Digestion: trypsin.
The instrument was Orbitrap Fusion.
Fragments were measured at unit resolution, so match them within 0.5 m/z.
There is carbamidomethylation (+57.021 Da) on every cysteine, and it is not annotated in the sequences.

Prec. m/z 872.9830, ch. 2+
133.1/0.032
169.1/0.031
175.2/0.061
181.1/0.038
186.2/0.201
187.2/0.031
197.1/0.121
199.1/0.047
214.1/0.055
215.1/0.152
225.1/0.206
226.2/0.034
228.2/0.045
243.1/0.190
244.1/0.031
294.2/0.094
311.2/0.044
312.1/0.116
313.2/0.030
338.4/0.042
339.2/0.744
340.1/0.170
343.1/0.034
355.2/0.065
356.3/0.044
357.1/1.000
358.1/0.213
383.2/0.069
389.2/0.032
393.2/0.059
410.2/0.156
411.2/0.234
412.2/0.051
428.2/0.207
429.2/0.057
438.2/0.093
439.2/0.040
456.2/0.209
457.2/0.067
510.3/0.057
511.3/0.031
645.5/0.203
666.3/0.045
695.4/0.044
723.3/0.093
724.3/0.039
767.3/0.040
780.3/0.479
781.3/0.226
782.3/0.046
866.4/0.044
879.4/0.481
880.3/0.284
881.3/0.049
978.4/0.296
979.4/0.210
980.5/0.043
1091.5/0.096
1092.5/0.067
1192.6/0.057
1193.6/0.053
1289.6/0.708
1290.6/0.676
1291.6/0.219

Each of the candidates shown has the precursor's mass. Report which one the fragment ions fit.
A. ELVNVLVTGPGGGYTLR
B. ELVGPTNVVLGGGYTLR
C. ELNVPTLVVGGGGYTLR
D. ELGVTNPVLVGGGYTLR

The answer is C, ELNVPTLVVGGGGYTLR. For the b and y ions, the match counts are 13 for A, 6 for B, 17 for C and 7 for D.

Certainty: high, 99%
What each peak is:
175.2 → y1+
215.1 → a2+
225.1 → b2-H2O+
243.1 → b2+
339.2 → b3-H2O+
357.1 → b3+
358.1 → b3+ iso1
389.2 → y3+
428.2 → a4+
438.2 → b4-H2O+
456.2 → b4+
457.2 → b4+ iso1
645.5 → y13++
666.3 → y6+
723.3 → y7+
724.3 → y7+ iso1
767.3 → b7+
780.3 → y8+
781.3 → y8+ iso1
866.4 → b8+
879.4 → y9+
880.3 → y9+ iso1
978.4 → y10+
979.4 → y10+ iso1
1091.5 → y11+
1092.5 → y11+ iso1
1192.6 → y12+
1193.6 → b13+
1289.6 → y13+
1290.6 → y13+ iso1